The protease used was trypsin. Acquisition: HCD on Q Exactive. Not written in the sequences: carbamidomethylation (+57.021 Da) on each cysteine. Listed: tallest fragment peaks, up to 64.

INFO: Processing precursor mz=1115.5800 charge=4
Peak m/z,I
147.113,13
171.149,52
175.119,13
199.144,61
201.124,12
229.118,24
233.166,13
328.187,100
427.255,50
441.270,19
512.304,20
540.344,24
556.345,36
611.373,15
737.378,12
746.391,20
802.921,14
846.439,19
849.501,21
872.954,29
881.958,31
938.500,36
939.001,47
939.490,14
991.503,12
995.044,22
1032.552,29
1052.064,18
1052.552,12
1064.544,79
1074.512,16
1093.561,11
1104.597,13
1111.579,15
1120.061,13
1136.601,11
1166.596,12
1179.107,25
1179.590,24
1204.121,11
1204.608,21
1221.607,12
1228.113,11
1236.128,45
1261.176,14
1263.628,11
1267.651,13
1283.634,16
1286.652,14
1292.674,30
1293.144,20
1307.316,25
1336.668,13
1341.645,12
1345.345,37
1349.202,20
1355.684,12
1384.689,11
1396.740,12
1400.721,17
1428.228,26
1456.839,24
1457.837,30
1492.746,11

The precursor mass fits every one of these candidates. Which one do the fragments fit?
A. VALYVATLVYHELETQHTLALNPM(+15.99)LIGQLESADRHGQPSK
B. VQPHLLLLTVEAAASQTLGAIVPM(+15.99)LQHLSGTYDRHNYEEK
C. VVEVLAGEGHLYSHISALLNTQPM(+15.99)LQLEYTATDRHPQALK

C

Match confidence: firm, 99%
Fragment matches: b3 328.187 | y18++ 1064.544 | b2 199.144 | a2 171.149 | b4 427.255 | b18++ isotope 939.001 | y21++ 1236.128 | b18++ 938.500 | y5 556.345 | b17++ 881.958 | y22++ 1292.674 | y18-CH4SO++ 1032.552 | b17-H2O++ 872.954 | y25++ 1428.228 | y35+++ 1307.316 | y20++ 1179.107 | internal-VE 229.118 | b5 540.344 | b19++ 995.044 | y7 849.501 | y23++ 1349.202 | b14++ 746.391 | internal-VEVL 441.270 | b16++ 846.439 | b20++ 1052.064 | y12 1400.721 | y34+++ 1283.634 | b6 611.373 | b15++ 802.921 | b11 1104.597 | y19-NH3++ 1120.061 | b12 1267.651 | y1 147.113 | b13-H2O 1336.668 | b10 991.503 | y32+++ 1221.607 | internal-IS 201.124 | b22++ 1166.596 | b14-H2O++ 737.378 | y21-CH4SO++ 1204.121 | y10 1136.601